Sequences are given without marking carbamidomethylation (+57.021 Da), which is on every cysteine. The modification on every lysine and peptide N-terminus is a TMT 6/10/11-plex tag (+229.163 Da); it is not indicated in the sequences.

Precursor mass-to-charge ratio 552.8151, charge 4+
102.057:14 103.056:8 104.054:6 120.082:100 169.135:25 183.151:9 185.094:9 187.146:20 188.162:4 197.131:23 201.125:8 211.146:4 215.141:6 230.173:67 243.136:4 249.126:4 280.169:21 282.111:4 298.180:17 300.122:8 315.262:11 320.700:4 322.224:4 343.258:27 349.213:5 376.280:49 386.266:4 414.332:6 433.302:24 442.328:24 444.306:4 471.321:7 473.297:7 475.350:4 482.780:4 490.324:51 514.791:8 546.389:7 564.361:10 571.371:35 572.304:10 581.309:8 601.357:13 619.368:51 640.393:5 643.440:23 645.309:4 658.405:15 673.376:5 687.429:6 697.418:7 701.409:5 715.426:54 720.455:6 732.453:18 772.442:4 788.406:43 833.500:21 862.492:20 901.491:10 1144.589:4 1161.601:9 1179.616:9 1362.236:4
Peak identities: y1 +K = 376.280, y2 +N = 490.324, y3 +E = 619.368, y4 +I = 732.453, y5 +T = 833.500, b1 +L = 343.258, b2 +V = 442.328, b3 +E = 571.371, b4 +S = 658.405, b5 +G = 715.426, b6 +F = 862.492, b9 +TTD = 1179.616, y2-NH3 = 473.297, y3-H2O = 601.357, b4-H2O = 640.393, b5-H2O = 697.418, b9-H2O = 1161.601, a1 = 315.262, a2 = 414.332, a5 = 687.429, internal-PV-CO = 169.135, internal-TI-CO = 187.146, internal-PV = 197.131, internal-VT = 201.125, internal-TI = 215.141, internal-IE = 243.136, internal-FT = 249.126, internal-PVT-H2O = 280.169, internal-PVT = 298.180, immonium E = 102.057, immonium F = 120.082, tag ion = 230.173
Sequences that fit: {"LVESGFTTDPVTIENK": 0.99}
Modifications: only the fixed ones
Precursor error: +10.0 ppm
Matched intensity: 74%
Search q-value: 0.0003
Protein match: Immunoglobulin heavy constant mu (Ighm, P01872)
Protein positions: 155-170
Residues the ladder does not order: T7-D9, P10-V11

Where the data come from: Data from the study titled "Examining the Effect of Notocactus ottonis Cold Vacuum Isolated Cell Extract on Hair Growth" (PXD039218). The sample: organism: Mus musculus; material: skin; treatment: vehicle (propylene glycol, ethanol, water); time: 1 week; fraction: 4. Enzyme used for proteolysis: trypsin. Acquisition details: instrument Q Exactive, fragmentation HCD.